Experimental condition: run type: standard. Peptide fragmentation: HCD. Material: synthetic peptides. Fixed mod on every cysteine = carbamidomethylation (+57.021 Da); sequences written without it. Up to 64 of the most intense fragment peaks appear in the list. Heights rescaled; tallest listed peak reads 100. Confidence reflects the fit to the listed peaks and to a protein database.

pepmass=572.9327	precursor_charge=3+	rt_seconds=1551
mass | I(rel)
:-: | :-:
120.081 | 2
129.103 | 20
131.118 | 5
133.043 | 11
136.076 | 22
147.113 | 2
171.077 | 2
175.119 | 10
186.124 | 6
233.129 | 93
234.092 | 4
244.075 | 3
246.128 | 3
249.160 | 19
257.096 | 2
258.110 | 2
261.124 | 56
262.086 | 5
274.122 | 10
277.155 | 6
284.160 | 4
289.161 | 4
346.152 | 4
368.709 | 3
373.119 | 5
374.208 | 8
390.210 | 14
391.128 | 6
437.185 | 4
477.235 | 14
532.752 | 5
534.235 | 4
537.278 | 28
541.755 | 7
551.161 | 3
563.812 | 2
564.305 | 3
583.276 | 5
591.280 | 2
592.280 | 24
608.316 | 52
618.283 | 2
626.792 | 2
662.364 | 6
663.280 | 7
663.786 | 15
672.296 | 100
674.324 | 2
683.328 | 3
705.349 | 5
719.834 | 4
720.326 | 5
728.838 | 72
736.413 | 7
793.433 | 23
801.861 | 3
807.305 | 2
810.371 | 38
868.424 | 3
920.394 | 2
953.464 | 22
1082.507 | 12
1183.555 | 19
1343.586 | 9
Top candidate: PYICTECGKAFTNR
Assignment confidence: secure
Close rivals: nothing close
Elemental formula: C73H113N21O23S2
Calculated monoisotopic mass: 1715.7760 Da
Error: +0.2 ppm
Cleavages seen: 13 of 13
Explained peaks: y11(2+) at 672.296 | a2 at 233.129 | y12(2+) at 728.838 | b2 at 261.124 | y5 at 608.316 | y13(2+) at 810.371 | y4 at 537.278 | y10(2+) at 592.280 | y7 at 793.433 | immonium Y at 136.076 | y8 at 953.464 | int YI-CO at 249.160 | y10 at 1183.555 | y11-NH3(2+) at 663.786 | y8(2+) at 477.235 | y3 at 390.210 | y9 at 1082.507 | immonium C(cam) at 133.043 | y1 at 175.119 | int IC at 274.122 | y11 at 1343.586 | b3 at 374.208 | y6 at 736.413 | y9(2+) at 541.755 | int YI at 277.155 | int GK at 186.124 | int CTE at 391.128 | y12-NH3(2+) at 720.326 | int CTE-H2O at 373.119 | y9-H2O(2+) at 532.752 | int CT at 262.086 | y10-H2O(2+) at 583.276 | y12-H2O(2+) at 719.834 | int CGK at 346.152 | y2 at 289.161 | int CT-CO at 234.092 | int YIC at 437.185 | b4 at 534.235 | int CT-H2O at 244.075 | int CTEC at 551.161 | int IC-CO at 246.128 | y13-NH3(2+) at 801.861 | y6(2+) at 368.709 | immonium F at 120.081